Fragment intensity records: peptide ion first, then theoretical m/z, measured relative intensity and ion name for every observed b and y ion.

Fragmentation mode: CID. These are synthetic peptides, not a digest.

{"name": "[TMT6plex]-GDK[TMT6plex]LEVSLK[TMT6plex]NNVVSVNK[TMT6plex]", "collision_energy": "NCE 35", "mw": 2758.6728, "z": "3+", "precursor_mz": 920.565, "mz": [376.276,402.219,490.319,494.803,501.305,550.839,589.387,594.355,676.419,730.453,759.477,775.488,786.995,829.526,830.512,872.561,874.556,880.046,886.548,943.569,944.567,988.599,993.104,1001.603,1042.638,1086.154,1100.672,1102.642,1135.688,1179.738,1187.704,1192.709,1237.251,1300.788,1459.900,1658.046,1660.016,1759.084,1772.089], "RelativeIntensity": [36,14,24,1,6,4,11,9,39,13,7,46,100,51,21,20,30,44,39,60,14,67,53,26,46,17,20,21,6,27,7,31,4,29,4,1,3,1,1], "label": ["y1","b2","y2","y7(2+)","b5(2+)","b6(2+)","y3","b7(2+)","y4","y9(2+)","b3","y5","y10(2+)","b9(2+)","y11(2+)","b4","y6","y12(2+)","b10(2+)","b11(2+)","y13(2+)","y7","b12(2+)","b5","b13(2+)","b14(2+)","b6","y8","b15(2+)","y15(2+)","b7","b16(2+)","y16(2+)","b8","y9","b9","y11","y12","b10"]}

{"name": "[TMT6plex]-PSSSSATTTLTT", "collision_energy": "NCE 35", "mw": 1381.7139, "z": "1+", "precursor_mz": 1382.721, "mz": [414.255,501.287,588.319,675.351,746.388,847.436,948.484,1049.531,1162.615,1263.663], "RelativeIntensity": [2,5,9,17,27,34,35,58,80,100], "label": ["b2","b3","b4","b5","b6","b7","b8","b9","b10","b11"]}

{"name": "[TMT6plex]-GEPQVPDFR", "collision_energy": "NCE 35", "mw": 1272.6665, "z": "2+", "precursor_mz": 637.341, "mz": [287.192,322.187,416.234,534.267,641.346,740.414,858.447,952.494,1099.562], "RelativeIntensity": [2,77,17,3,2,15,19,100,2], "label": ["b1","y2","b2","y4","b4","b5","y7","b7","b8"]}

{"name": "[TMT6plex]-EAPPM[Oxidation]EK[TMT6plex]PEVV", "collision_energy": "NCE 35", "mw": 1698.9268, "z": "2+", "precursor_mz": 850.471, "mz": [359.213,430.250,527.303,587.323,629.349,635.849,671.368,677.876,742.397,771.391,791.931,800.508,900.433,929.551,1173.639,1270.691,1341.729], "RelativeIntensity": [29,41,6,6,29,29,6,18,47,18,100,65,12,6,6,29,6], "label": ["b1","b2","b3","y8(2+)","b7(2+)","y9(2+)","y10(2+)","b8(2+)","b9(2+)","b5","b10(2+)","y5","b6","y6","y8","y9","y10"]}

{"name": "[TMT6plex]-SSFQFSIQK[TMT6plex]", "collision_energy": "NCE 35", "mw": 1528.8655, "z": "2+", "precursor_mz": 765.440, "mz": [317.202,376.276,404.234,504.334,551.303,617.418,679.361,704.450,826.430,851.519,913.462,979.577,1026.546,1126.646,1154.604,1213.678], "RelativeIntensity": [17,67,27,72,34,36,81,100,55,75,48,39,37,28,49,30], "label": ["b1","y1","b2","y2","b3","y3","b4","y4","b5","y5","b6","y6","b7","y7","b8","y8"]}

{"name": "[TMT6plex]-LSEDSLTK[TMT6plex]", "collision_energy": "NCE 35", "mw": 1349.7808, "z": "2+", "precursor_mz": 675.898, "mz": [343.254,376.276,396.737,430.286,461.258,477.323,559.329,590.407,677.440,761.388,792.466,874.472,921.509,975.520,1008.541], "RelativeIntensity": [5,94,2,40,1,76,100,38,8,33,60,35,38,36,3], "label": ["b1","y1","y5(2+)","b2","y6(2+)","y2","b3","y3","y4","b5","y5","b6","y6","b7","y7"]}

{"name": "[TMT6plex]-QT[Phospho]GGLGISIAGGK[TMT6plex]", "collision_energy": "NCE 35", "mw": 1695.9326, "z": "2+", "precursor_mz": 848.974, "mz": [358.229,376.276,433.297,490.319,522.834,539.243,551.345,561.356,596.264,653.286,674.440,761.472,766.370,823.391,874.556,931.577,936.475,1044.661,1101.683,1136.591,1158.704,1207.629,1264.650,1321.672,1339.718], "RelativeIntensity": [6,13,4,14,1,9,1,15,2,5,8,26,18,7,7,28,14,8,6,2,100,7,3,5,2], "label": ["b1","y1","y2","y3","y9(2+)","b2","y10(2+)","y4","b3","b4","y5","y6","b5","b6","y7","y8","b7","y9","y10","b9","y11","b10","b11","b12","y12"]}

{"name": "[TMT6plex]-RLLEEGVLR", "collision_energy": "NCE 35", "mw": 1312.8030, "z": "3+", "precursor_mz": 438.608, "mz": [175.119,193.639,250.181,288.203,306.723,351.693,371.245,386.271,387.271,408.235,444.293,464.277,499.355,513.811,570.353,573.336,612.439,702.378,741.482,815.462,870.525,927.546,928.546,1026.615], "RelativeIntensity": [44,14,9,21,12,1,55,4,8,1,40,52,4,100,76,48,2,17,1,6,1,7,5,12], "label": ["y1","b1(2+)","b2(2+)","y2","b3(2+)","y6(2+)","b4(2+)","b1","y3","y7(2+)","y4","b6(2+)","b2","b7(2+)","b8(2+)","y5","b3","y6","b4","y7","b5","b6","y8","b7"]}

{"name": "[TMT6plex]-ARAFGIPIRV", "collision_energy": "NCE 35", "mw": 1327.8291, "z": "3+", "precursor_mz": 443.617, "mz": [229.158,242.666,264.676,274.187,301.207,338.211,366.721,387.271,401.253,423.263,471.790,484.324,514.822,528.346,597.408,654.430,732.435,801.498,845.519,872.535], "RelativeIntensity": [22,16,6,3,4,4,25,10,3,82,51,97,29,100,28,11,3,6,6,5], "label": ["b2(2+)","y4(2+)","b3(2+)","y2","b1","b4(2+)","b5(2+)","y3","y7(2+)","b6(2+)","b7(2+)","y4","y9(2+)","b3","y5","y6","b5","y7","b6","y8"]}

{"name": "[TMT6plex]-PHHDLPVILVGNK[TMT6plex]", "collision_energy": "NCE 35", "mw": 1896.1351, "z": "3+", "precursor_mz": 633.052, "mz": [358.688,376.276,380.250,415.230,436.792,463.756,464.282,490.319,513.290,534.853,547.340,569.832,591.395,601.341,626.374,646.409,648.908,675.908,704.419,716.368,717.438,759.493,761.441,829.452,872.577,1138.657], "RelativeIntensity": [5,7,3,5,2,2,3,17,21,6,60,100,2,10,5,19,2,71,34,3,2,7,11,9,18,1], "label": ["b4(2+)","y1","y5(2+)","b5(2+)","y6(2+)","b6(2+)","b2","y2","b7(2+)","y8(2+)","y3","b8(2+)","y9(2+)","b3","b9(2+)","y4","y10(2+)","b10(2+)","b11(2+)","b4","y11(2+)","y5","b12(2+)","b5","y6","b8"]}